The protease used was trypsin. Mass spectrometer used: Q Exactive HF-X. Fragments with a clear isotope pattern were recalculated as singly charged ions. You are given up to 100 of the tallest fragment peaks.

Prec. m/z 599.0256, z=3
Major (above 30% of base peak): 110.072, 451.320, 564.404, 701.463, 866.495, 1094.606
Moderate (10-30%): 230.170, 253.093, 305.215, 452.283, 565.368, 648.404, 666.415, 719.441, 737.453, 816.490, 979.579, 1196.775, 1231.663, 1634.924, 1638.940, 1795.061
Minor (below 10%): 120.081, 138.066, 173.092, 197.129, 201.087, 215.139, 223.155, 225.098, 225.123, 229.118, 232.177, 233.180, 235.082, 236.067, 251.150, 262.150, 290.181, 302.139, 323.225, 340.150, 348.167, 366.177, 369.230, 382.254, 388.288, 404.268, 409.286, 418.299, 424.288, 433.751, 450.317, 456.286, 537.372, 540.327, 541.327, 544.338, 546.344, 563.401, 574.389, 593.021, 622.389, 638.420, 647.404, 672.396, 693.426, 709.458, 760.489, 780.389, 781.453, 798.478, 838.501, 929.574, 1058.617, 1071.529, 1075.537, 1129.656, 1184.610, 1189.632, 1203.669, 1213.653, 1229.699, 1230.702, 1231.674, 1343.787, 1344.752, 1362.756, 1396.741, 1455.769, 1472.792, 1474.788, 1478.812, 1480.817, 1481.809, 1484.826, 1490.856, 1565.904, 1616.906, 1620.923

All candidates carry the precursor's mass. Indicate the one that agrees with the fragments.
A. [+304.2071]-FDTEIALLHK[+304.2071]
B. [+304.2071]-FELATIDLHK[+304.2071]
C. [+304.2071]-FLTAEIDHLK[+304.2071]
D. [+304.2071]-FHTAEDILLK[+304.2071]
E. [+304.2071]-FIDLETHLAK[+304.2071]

Best fit: C
b and y ions matched: 7 for A, 11 for B, 19 for C, 7 for D and 7 for E.

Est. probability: 99%
Identified fragments:
* 110.072 = Imm-H
* 120.081 = Imm-F
* 173.092 = internal-TA
* 197.129 = internal-LT-H2O
* 201.087 = internal-AE
* 215.139 = internal-LT
* 223.155 = internal-HL-CO
* 225.098 = internal-DH-CO
* 229.118 = internal-ID
* 251.150 = internal-HL
* 253.093 = internal-DH
* 305.215 = whole tag
* 366.177 = internal-IDH
* 424.288 = a1
* 451.320 = y1
* 452.283 = b1
* 456.286 = y5-H2O²⁺
* 537.372 = a2
* 564.404 = y2
* 565.368 = b2
* 593.021 = precursor-H2O³⁺
* 638.420 = a3
* 648.404 = b3-H2O
* 666.415 = b3
* 672.396 = y9²⁺
* 701.463 = y3
* 709.458 = a4
* 719.441 = b4-H2O
* 737.453 = b4
* 798.478 = y4-H2O
* 816.490 = y4
* 838.501 = a5
* 866.495 = b5
* 929.574 = y5
* 979.579 = b6
* 1058.617 = y6
* 1094.606 = b7
* 1129.656 = y7
* 1203.669 = a8
* 1213.653 = b8-H2O
* 1230.702 = y8
* 1231.663 = b8
* 1343.787 = y9
* 1344.752 = b9
* 1795.061 = precursor